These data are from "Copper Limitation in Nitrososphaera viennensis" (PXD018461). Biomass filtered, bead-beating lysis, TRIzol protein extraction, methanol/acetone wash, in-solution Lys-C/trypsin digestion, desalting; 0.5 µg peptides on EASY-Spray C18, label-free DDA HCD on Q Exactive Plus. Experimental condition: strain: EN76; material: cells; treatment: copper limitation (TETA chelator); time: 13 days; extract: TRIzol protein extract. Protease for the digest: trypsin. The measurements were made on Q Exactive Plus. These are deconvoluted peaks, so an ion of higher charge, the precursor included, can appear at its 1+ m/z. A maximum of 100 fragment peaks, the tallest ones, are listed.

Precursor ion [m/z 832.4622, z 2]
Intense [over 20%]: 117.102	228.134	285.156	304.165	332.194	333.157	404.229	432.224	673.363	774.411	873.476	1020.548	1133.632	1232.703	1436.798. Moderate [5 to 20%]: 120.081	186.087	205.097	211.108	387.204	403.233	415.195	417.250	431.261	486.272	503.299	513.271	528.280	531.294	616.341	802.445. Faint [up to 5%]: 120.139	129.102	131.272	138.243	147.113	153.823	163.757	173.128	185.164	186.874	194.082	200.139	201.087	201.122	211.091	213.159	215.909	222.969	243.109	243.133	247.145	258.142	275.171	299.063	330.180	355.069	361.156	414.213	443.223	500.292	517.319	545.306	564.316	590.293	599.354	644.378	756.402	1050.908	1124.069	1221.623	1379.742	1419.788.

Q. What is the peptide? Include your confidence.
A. VQGFVIFVTGGQVGQK
Probability correct: 0.99

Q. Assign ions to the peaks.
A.
- y1, 147.113
- y2, 275.171
- y3, 332.194
- y4, 431.261
- y6, 616.341
- y7, 673.363
- y8, 774.411
- y9, 873.476
- y10, 1020.548
- y11, 1133.632
- y12, 1232.703
- y14, 1436.798
- b2, 228.134
- b3, 285.156
- b4, 432.224
- b5, 531.294
- b6, 644.378
- y1-H2O, 129.102
- y2-NH3, 258.142
- y8-H2O, 756.402
- b2-NH3, 211.108
- b4-H2O, 414.213
- b4-NH3, 415.195
- a2, 200.139
- a4, 404.229
- a5, 503.299
- int(VT-CO), 173.128
- int(VI-CO), 185.164
- int(QG), 186.087
- int(VT), 201.122
- int(GF), 205.097
- int(VI), 213.159
- int(GGQ), 243.109
- int(FV), 247.145
- int(GFV), 304.165
- int(QGF), 333.157
- int(GFVI), 417.250
- immonium F, 120.081

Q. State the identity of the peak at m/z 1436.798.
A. m/z 1436.798 is identified as y14, representing the last 14 residues (GFVIFVTGGQVGQK), charge 1+.

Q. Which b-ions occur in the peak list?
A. b2, b3, b4, b5 and b6.

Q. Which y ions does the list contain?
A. y1, y2, y3, y4, y6, y7, y8, y9, y10, y11, y12 and y14.